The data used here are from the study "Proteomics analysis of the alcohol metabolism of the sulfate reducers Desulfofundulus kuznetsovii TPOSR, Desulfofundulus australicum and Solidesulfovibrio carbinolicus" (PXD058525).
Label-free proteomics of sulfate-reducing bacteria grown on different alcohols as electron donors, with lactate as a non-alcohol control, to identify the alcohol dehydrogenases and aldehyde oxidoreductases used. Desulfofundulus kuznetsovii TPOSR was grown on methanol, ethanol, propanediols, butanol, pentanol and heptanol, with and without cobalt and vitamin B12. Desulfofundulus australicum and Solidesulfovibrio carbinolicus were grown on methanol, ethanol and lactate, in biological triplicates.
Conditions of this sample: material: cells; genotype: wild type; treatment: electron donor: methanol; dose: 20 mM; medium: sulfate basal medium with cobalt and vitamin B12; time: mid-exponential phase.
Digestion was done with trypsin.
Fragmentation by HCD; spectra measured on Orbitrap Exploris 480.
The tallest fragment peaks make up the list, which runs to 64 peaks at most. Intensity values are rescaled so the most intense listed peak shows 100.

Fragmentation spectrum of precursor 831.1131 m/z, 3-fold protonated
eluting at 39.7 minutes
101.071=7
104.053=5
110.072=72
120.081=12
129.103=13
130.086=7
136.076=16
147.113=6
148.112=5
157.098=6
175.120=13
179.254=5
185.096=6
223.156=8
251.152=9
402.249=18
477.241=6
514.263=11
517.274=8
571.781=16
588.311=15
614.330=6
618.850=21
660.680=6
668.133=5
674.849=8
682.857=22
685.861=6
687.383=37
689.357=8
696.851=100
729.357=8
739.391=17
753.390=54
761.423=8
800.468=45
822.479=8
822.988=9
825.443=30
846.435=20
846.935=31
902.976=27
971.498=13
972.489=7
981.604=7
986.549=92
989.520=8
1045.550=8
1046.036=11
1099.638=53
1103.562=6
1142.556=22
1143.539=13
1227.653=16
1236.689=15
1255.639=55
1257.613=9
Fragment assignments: {"110.072": "imm. H", "175.120": "y1", "223.156": "LH-CO internal", "251.152": "LH internal", "402.249": "y3", "477.241": "b8-H2O++", "514.263": "b4", "517.274": "y4", "571.781": "b10++", "588.311": "y5", "618.850": "y10++", "687.383": "y6", "696.851": "b12++", "729.357": "b6", "753.390": "b13++", "800.468": "y7", "825.443": "y14++", "846.435": "b14++", "846.935": "b14++ isotope", "902.976": "b15++", "971.498": "b8", "986.549": "y8", "989.520": "y17++", "1045.550": "b18++", "1099.638": "y9", "1142.556": "b10", "1236.689": "y10", "1255.639": "b11"}
Proposed peptide: IREDNTIENGLHLWIVADNIR (confidence 99%)
Modified residues: none | Formula: C109H175N33O34 | Monoisotopic mass: 2490.2979 Da | Share of listed intensity explained: 76% | Cleavages seen: 14 of 20 | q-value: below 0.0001 | Precursor neutral mass: 2490.317 Da